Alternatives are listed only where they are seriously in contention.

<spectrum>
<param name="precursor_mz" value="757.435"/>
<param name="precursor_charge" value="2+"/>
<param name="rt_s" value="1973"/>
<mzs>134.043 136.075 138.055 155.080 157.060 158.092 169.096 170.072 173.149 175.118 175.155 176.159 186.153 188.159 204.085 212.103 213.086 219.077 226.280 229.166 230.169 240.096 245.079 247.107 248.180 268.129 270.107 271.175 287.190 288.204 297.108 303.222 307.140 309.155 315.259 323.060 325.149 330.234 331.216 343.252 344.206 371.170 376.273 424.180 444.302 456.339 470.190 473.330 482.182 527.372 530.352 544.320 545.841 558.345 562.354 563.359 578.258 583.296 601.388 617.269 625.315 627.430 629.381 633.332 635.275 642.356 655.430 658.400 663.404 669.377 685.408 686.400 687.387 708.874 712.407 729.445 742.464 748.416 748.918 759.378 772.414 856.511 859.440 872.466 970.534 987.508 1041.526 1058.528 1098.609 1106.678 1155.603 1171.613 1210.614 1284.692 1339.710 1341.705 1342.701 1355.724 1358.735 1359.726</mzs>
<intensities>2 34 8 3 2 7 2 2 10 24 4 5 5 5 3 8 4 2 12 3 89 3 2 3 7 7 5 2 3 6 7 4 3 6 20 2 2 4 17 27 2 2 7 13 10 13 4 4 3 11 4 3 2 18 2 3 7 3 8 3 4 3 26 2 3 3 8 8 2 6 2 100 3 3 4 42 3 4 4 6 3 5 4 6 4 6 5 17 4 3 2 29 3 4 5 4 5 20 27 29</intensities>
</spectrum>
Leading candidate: (tmt)-ILAQSNNQQLR
Estimated confidence: 0.99
Other contenders: none
PTMs: a TMT 6/10/11-plex tag on the N-terminus; Formula: C61[13C]4H113N20[15N]O20; Matched intensity: 33%; Bond coverage: 10 of 10; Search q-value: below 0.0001; Protein match: Nuclear receptor coactivator 6 (NCOA6, Q14686); Location: 110-120; Taxon: Homo sapiens
Matched peaks: 158.09 -> y(1)-NH3, 175.12 -> y(1), 230.17 -> whole tag, 271.18 -> y(2)-NH3, 288.20 -> y(2), 315.26 -> a(1), 343.25 -> b(1), 371.17 -> int. NQQ, 456.34 -> b(2), 527.37 -> b(3), 544.32 -> y(4), 655.43 -> b(4), 742.46 -> b(5), 748.42 -> precursor-H2O^2, 748.92 -> precursor-NH3^2, 772.41 -> y(6), 856.51 -> b(6), 859.44 -> y(7), 970.53 -> b(7), 987.51 -> y(8), 1041.53 -> y(9)-NH3, 1058.53 -> y(9), 1098.61 -> b(8), 1171.61 -> y(10)

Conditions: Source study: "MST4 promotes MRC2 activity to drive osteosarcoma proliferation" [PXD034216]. The sample was obtained from Homo sapiens. Experimental condition: strain: SaOS-2; material: osteosarcoma cells; tmt mix: MST4 overexpression and empty vector control, three replicates each. Digested with trypsin. The peptide ions were fragmented by HCD; the mass spectrometer was Orbitrap Fusion.